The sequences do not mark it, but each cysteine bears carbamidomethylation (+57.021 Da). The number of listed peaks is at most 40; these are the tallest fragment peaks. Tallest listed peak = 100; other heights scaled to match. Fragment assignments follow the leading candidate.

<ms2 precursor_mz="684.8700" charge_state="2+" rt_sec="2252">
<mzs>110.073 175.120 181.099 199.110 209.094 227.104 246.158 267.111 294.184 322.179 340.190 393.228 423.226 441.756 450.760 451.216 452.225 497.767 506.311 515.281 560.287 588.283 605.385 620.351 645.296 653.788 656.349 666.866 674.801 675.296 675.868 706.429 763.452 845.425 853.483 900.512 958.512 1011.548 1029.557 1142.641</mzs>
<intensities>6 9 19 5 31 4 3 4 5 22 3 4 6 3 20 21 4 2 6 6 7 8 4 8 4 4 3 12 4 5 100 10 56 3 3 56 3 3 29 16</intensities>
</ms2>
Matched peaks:
* 175.12 = y1+
* 246.16 = y2+
* 393.23 = y3+
* 506.31 = y4+
* 605.39 = y5+
* 706.43 = y6+
* 763.45 = y7+
* 900.51 = y8+
* 450.76 = y8++
* 1029.56 = y9+
* 515.28 = y9++
* 1142.64 = y10+
* 620.35 = y11++
* 227.10 = b2+
* 340.19 = b3+
* 441.76 = y8-H2O++
* 1011.55 = y9-H2O+
* 209.09 = b2-H2O+
* 322.18 = b3-H2O+
* 588.28 = b5-H2O+
* 845.43 = b8-H2O+
* 958.51 = b9-H2O+
* 199.11 = a2+
* 675.87 = prec-H2O++
* 267.11 = internal EH
* 110.07 = Imm-H
Putative peptide: [Acetyl]-SPLEHGTVLFAR [99%]
Modifications: acetylation on the N-terminus; Molecular formula: C62H97N17O18; Precursor error: +4.2 ppm; Intensity explained: 81%; Bond coverage: 11 of 11; Observed mass: 1367.725 Da

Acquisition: Species: Homo sapiens. The protease here was trypsin. Fragmentation used: HCD.